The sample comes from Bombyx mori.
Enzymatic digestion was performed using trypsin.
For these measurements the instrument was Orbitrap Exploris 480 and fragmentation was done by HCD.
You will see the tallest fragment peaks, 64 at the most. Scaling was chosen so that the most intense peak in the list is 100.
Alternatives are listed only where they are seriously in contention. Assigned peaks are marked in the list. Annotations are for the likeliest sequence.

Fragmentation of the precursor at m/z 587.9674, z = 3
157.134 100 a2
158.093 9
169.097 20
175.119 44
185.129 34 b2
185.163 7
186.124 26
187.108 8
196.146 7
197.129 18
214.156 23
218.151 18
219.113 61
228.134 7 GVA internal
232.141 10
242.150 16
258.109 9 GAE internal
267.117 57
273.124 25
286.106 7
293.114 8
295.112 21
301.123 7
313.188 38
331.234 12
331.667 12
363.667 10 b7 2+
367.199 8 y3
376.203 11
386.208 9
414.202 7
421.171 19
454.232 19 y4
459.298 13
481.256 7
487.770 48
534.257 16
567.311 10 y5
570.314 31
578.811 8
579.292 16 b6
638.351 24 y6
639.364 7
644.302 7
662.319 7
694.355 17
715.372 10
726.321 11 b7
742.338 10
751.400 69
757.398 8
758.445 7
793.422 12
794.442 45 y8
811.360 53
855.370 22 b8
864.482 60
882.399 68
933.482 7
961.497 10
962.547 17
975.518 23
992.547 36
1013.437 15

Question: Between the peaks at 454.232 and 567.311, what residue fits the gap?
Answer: The interval measures 113.079 and matches leucine or isoleucine (L/I), residue mass 113.084.

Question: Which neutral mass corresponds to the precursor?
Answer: Taking the proton mass 1.00728 off the m/z and then multiplying by 3 gives 1760.880 Da.

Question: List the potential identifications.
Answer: ALHGAEM[+15.9949]ELGVAISGYK - 0.99